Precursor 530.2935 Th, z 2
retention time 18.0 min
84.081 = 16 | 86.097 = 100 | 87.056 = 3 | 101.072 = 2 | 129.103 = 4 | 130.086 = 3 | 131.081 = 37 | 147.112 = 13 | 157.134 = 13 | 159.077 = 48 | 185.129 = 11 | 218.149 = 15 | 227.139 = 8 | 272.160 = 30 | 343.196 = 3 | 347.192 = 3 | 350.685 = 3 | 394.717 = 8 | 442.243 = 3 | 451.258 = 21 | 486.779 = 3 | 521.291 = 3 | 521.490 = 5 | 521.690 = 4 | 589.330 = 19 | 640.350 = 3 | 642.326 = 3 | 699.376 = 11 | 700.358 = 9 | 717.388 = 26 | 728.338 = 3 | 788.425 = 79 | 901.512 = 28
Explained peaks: 147.112 is y1 | 218.149 is y2 | 347.192 is y3 | 589.330 is y4 | 717.388 is y5 | 788.425 is y6 | 394.717 is y6^2 | 901.512 is y7 | 451.258 is y7^2 | 486.779 is y8^2 | 159.077 is b2 | 272.160 is b3 | 343.196 is b4 | 129.103 is y1-H2O | 130.086 is y1-NH3 | 699.376 is y5-H2O | 700.358 is y5-NH3 | 350.685 is y5-NH3^2 | 131.081 is a2 | 521.291 is p-H2O^2 | 157.134 is int(AL-CO) | 185.129 is int(AL) | 442.243 is int(AQK(gg)) | 84.081 is K-NH3 immonium | 86.097 is L/I immonium | 101.072 is Q immonium
Leading candidate: SALAQK(gg)EAK
Assignment confidence: very high
Molecular formula: C44H78N14O16; Explained intensity: 95%; Protein match: Integral membrane protein 2B (Itm2b, O89051); Location: 8-16; Protein's organism: Mus musculus; Cleavage: one end was not made by the enzyme; Order not shown by the fragments: none

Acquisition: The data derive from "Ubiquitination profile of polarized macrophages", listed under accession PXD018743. The sample originates from Mus musculus. Digestion enzyme: trypsin. MS instrument: Q Exactive | fragmentation: HCD.